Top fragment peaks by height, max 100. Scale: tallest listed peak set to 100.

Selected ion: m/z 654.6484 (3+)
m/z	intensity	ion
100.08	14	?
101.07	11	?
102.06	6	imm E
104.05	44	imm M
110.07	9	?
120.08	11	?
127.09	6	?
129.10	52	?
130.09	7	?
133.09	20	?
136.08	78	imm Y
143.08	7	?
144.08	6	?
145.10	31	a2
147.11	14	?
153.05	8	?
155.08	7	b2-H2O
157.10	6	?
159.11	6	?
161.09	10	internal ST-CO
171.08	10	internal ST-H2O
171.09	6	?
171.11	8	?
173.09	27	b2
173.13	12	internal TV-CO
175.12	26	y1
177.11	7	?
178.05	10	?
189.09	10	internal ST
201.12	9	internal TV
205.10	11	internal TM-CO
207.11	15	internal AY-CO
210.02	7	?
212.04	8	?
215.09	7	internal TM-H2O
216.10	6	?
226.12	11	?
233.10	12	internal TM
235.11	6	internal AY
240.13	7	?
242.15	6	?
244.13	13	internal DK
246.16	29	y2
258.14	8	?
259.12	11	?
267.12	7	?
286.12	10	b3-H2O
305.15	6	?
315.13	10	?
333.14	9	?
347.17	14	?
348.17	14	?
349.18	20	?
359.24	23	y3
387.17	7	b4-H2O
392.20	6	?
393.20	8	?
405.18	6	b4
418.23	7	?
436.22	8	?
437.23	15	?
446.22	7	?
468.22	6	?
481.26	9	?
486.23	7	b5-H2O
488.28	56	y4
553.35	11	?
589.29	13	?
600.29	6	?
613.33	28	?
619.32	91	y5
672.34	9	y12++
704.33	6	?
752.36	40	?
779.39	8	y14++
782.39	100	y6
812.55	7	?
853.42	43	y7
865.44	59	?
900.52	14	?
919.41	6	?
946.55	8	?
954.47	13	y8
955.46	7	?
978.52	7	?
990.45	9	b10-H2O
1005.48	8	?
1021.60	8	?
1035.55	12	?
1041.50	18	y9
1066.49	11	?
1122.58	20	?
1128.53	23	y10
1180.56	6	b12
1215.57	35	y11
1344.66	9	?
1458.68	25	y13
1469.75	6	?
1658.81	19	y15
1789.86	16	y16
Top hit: ATMTVDKSSSTAYMELAR - 0.99
Chemical formula: C81H136N22O30S2
Monoisotopic mass: 1960.9234 Da
Explained intensity: 56%
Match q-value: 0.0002
Neutral mass: 1960.923 Da
Order not shown by the fragments: A1-T2

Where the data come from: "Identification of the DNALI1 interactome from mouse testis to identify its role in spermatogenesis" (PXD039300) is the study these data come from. Sample: Mus musculus. Recorded for this sample: material: testis; genotype: Dnali1 knockout; treatment: anti-DNALI1 immunoprecipitation; extract: anti-DNALI1 immunoprecipitate; method: Orbitrap Fusion HCD DDA. Enzymatic digestion was performed using trypsin. Fragments with a clear isotope pattern were recalculated as singly charged ions.